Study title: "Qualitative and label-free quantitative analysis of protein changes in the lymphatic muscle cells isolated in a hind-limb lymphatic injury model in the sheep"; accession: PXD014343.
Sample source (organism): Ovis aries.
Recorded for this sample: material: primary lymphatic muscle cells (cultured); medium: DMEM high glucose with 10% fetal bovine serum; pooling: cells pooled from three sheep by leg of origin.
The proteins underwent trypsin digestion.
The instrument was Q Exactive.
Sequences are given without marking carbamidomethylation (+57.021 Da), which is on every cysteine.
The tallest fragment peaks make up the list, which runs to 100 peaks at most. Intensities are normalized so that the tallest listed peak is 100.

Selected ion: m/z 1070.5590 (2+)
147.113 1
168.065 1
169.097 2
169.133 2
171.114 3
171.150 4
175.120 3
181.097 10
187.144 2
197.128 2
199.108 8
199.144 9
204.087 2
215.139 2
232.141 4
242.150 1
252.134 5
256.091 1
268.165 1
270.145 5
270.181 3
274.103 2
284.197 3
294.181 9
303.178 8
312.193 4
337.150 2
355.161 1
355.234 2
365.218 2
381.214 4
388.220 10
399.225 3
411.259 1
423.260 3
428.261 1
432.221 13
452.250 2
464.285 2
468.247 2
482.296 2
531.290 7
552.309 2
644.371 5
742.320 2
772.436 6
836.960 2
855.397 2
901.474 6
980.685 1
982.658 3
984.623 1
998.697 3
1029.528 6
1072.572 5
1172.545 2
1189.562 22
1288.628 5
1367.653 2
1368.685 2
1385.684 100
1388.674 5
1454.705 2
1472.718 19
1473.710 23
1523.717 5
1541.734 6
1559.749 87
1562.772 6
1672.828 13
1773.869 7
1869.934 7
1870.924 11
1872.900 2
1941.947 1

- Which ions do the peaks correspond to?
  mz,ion
175.12,y1 +R
232.14,y2 +G
303.18,y3 +A
432.22,y4 +E
531.29,y5 +V
644.37,y6 +L
772.44,y7 +Q
901.47,y8 +E
1029.53,y9 +Q
1189.56,y10 +C
1288.63,y11 +V
1385.68,y12 +P
1472.72,y13 +S
1559.75,y14 +S
1672.83,y15 +I
1773.87,y16 +T
1870.92,y17 +P
1941.95,y18 +A
199.14,b2 +VV
270.18,b3 +A
1368.69,b13
1172.55,y10-NH3
1367.65,y12-H2O
1454.71,y13-H2O
1541.73,y14-H2O
171.15,a2
169.10,int(AP)
169.13,int(PV-CO)
171.11,int(VA)
181.10,int(PT-H2O)
187.14,int(TI-CO)
197.13,int(PV)
199.11,int(PT)
215.14,int(TI)
242.15,int(QL)
252.13,int(APT-H2O)
268.17,int(VAP)
270.15,int(APT)
294.18,int(PTI-H2O)
312.19,int(PTI)
399.23,int(PTIS)
742.32,int(PVCQEQ)
1473.71,y13 13C

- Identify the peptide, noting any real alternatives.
  VVAPTISSPVCQEQLVEAGR
Chance of being right: 0.99

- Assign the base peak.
  m/z 1385.684 is y12: the last 12 residues (PVCQEQLVEAGR), charge 1+.

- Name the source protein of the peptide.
  Talin 1 (TLN1, A0AC11B6Y6), residues 739 to 758 (not unique: other genes encoding it, 1).

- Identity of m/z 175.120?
  The peak at m/z 175.120 comes from y1, that is, the last residue (R), charge 1+.

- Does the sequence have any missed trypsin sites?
  None present.